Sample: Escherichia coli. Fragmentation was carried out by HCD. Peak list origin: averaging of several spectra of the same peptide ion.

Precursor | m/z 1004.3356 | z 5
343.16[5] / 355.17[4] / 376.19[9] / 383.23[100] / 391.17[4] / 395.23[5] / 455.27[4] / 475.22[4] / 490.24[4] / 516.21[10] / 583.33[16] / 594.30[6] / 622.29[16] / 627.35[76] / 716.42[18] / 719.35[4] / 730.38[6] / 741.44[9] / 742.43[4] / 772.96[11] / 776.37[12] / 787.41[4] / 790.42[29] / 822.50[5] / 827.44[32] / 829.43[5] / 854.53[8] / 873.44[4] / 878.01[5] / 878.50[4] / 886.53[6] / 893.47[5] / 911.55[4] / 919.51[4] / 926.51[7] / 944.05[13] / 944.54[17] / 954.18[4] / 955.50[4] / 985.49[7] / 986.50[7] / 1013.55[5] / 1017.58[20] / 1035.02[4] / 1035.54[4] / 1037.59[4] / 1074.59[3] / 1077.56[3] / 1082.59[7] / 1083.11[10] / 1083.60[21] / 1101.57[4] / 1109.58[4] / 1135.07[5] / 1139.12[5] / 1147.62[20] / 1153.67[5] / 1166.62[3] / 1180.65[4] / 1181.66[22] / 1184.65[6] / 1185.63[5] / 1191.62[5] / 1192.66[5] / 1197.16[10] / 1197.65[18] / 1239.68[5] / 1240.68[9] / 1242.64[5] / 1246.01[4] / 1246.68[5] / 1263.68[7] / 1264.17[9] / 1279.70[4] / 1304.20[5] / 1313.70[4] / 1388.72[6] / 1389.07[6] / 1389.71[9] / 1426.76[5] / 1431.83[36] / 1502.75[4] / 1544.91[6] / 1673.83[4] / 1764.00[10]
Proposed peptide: LLVMGGGIIGLEMGTVYHALGSQIDVVEMFDQVIPAADKDIVKVFTK, 90%
Mods: none
Molecular formula: C228H370N54O66S3
Theoretical neutral mass: 5016.6418 Da
Taxon: Escherichia coli
Order taken from the database: L1-I8, L11-E12, M13-L20, G21-I24, P35-V44, F45-K47
Matched peaks: 395.23: y3, 1431.83: y13, 716.42: y13^2+, 1544.91: y14, 772.96: y14^2+, 822.50: y15^2+, 886.53: y16^2+, 944.05: y17^2+, 1017.58: y18^2+, 1083.11: y19^2+, 1147.62: y20^2+, 1197.16: y21^2+, 1246.68: y22^2+, 1304.20: y23^2+, 1388.72: y38^3+, 741.44: b8, 854.53: b9, 911.55: b10, 1153.67: b12, 1013.55: b20^2+, 1263.68: b25^2+, 878.01: y16-NH3^2+, 1074.59: y19-NH3^2+, 1139.12: y20-NH3^2+, 1197.65: b24-NH3^2+, 343.16: int. DQV, 355.17: int. PAAD, 391.17: int. FDQ, 490.24: int. FDQV, 878.50: y16-NH3^2+ iso1, 944.54: y17^2+ iso1, 1083.60: y19^2+ iso1, 1264.17: b25^2+ iso1, 1389.07: y38^3+ iso1